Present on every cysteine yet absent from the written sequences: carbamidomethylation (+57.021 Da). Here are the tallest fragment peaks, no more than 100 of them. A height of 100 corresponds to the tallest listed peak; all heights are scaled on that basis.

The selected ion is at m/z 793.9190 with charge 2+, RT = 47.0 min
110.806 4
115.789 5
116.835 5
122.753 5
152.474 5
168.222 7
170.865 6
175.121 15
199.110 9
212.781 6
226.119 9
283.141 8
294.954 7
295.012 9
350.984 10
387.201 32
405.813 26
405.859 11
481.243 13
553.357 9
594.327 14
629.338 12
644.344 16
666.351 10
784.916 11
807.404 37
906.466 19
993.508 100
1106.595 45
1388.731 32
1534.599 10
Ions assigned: 175.121 is y1, 199.110 is b2, 226.119 is internal-PQ, 283.141 is internal-GPQ, 387.201 is y3, 481.243 is b5, 594.327 is b6, 644.344 is y6, 666.351 is y12++, 784.916 is precursor-H2O++, 807.404 is y7, 906.466 is y8, 993.508 is y9, 1106.595 is y10, 1388.731 is y13
First choice: PTGPQISVYSGIPDR
Confidence in the match: firm
Mods: none | Molecular formula: C70H111N19O23 | Theoretical neutral mass: 1585.8100 Da | Share of listed intensity explained: 73% | Bond coverage: 9 of 14 | Species: Homo sapiens

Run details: Species sampled: Homo sapiens. The peptides result from digestion with trypsin. Peptides were fragmented with HCD.